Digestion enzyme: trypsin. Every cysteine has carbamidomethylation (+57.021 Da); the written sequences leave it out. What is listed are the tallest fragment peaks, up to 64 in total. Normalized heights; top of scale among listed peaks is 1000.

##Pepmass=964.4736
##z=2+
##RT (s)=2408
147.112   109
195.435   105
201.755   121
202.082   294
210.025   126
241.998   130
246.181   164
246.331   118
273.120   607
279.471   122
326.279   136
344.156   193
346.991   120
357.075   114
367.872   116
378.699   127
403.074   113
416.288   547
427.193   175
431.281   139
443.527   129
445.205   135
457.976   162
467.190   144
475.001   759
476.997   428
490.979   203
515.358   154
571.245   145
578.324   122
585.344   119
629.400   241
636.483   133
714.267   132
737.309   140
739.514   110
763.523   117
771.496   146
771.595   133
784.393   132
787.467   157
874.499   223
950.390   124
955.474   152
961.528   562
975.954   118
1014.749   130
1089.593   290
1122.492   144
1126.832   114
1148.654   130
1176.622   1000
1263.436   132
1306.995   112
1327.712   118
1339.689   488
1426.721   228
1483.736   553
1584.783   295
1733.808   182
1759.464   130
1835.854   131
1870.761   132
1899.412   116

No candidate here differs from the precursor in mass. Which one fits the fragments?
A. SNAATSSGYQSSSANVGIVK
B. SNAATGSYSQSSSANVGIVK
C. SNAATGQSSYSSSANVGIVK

B = SNAATGSYSQSSSANVGIVK. Compare the matched b and y ions: 15 for A, 18 for B and 15 for C.

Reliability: 0.99
Peaks accounted for:
147.11 y1
246.18 y2
416.29 y4
515.36 y5
629.40 y6
787.47 y8
874.50 y9
961.53 y10
1089.59 y11
1176.62 y12
1339.69 y13
1426.72 y14
1483.74 y15
1584.78 y16
202.08 b2
273.12 b3
344.16 b4
445.21 b5
784.39 y16-NH3 2+
427.19 b5-H2O
571.25 b7-H2O
950.39 b10-NH3
955.47 p-H2O 2+